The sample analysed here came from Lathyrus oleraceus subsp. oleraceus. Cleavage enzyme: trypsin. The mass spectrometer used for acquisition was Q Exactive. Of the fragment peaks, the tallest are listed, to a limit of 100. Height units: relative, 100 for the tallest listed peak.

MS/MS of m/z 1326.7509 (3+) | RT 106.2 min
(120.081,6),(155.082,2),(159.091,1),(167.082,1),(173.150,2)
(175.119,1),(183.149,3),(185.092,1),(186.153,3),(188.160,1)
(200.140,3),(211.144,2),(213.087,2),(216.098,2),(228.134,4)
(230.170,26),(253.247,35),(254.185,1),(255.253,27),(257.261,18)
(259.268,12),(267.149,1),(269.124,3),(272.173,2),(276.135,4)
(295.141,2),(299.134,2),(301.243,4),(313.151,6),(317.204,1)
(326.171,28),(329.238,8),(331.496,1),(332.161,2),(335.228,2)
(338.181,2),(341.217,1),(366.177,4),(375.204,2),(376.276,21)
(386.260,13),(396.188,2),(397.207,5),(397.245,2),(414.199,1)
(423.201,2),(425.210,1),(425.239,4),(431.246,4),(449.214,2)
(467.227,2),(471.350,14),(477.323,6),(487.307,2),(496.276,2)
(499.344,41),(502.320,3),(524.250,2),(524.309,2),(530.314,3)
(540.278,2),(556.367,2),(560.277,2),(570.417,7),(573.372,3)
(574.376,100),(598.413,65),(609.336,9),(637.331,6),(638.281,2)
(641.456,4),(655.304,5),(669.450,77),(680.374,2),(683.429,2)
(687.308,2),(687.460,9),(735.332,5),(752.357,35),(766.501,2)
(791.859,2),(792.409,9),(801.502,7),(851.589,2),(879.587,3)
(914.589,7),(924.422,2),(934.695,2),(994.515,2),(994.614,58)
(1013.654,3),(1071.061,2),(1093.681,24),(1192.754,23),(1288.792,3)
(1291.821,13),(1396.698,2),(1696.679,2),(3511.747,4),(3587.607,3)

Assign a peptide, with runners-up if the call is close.
[TMT6plex]-VGLVAPIDVVVPPGNTGLDPSQTSFFQVLNIPTK[TMT6plex]
Reliability: very strong, 99%
Other contenders: nothing close

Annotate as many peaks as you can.
* 376.28 = y1
* 477.32 = y2
* 574.38 = y3
* 687.46 = y4
* 801.50 = y5
* 914.59 = y6
* 1013.65 = y7
* 1288.79 = y9
* 329.24 = b1
* 386.26 = b2
* 499.34 = b3
* 598.41 = b4
* 669.45 = b5
* 766.50 = b6
* 879.59 = b7
* 994.61 = b8
* 1093.68 = b9
* 1192.75 = b10
* 1291.82 = b11
* 556.37 = y3-H2O
* 335.23 = y4-H2O++
* 301.24 = a1
* 471.35 = a3
* 570.42 = a4
* 641.46 = a5
* 851.59 = a7
* 155.08 = internal-PG
* 167.08 = internal-PS-H2O
* 183.15 = internal-PI-CO
* 185.09 = internal-PS
* 200.14 = internal-QV-CO
* 211.14 = internal-PI
* 213.09 = internal-DP
* 216.10 = internal-NT
* 228.13 = internal-QV
* 269.12 = internal-PGN
* 276.14 = internal-FQ
* 295.14 = internal-PSQ-H2O
* 313.15 = internal-PSQ
* 326.17 = internal-PID
* 341.22 = internal-QVL
* 366.18 = internal-PPGN
* 375.20 = internal-FQV
* 397.21 = internal-APID
* 414.20 = internal-PSQT
* 423.20 = internal-FFQ
* 425.24 = internal-PIDV
* 467.23 = internal-PPGNT
* 524.25 = internal-PPGNTG
* 524.31 = internal-PIDVV
* 540.28 = internal-PGNTGL
* 120.08 = imm. F
* 230.17 = tag ion